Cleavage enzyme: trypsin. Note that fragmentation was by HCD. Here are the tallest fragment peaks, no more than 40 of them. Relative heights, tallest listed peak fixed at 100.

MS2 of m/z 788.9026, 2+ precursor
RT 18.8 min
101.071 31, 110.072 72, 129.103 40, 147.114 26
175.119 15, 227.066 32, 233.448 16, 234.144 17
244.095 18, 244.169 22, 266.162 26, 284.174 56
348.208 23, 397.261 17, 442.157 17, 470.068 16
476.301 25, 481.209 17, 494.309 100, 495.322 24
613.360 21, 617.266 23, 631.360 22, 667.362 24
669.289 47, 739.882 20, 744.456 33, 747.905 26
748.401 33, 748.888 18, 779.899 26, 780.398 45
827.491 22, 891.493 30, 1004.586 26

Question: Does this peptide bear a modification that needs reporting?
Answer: Yes, modified as follows: oxidation on M8.

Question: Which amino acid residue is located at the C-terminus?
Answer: Lysine (K).

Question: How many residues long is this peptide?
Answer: The peptide is 14 residues long.

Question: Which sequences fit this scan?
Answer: QDGGTNLM(ox)LHPLHK
Estimated confidence: 99%
Competing matches: none close

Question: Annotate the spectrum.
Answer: 101.07 (a_1) | 110.07 (Imm-H) | 129.10 (y_1-H2O) | 147.11 (y_1) | 227.07 (b_2-NH3) | 244.10 (b_2) | 266.16 (y_2-H2O) | 284.17 (y_2) | 348.21 (internal LHP) | 397.26 (y_3) | 442.16 (b_5-NH3) | 476.30 (y_4-H2O) | 494.31 (y_4) | 667.36 (y_12++) | 669.29 (b_7-NH3) | 744.46 (y_6) | 779.90 (prec-H2O++) | 780.40 (prec-NH3++) | 827.49 (y_7-CH4SO) | 891.49 (y_7) | 1004.59 (y_8)

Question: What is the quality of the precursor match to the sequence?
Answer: Expected m/z 788.8987; deviation +5.0 ppm.

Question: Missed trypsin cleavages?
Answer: Count: 0.

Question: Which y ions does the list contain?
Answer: y1, y2, y3, y4, y6, y7, y8 and y12.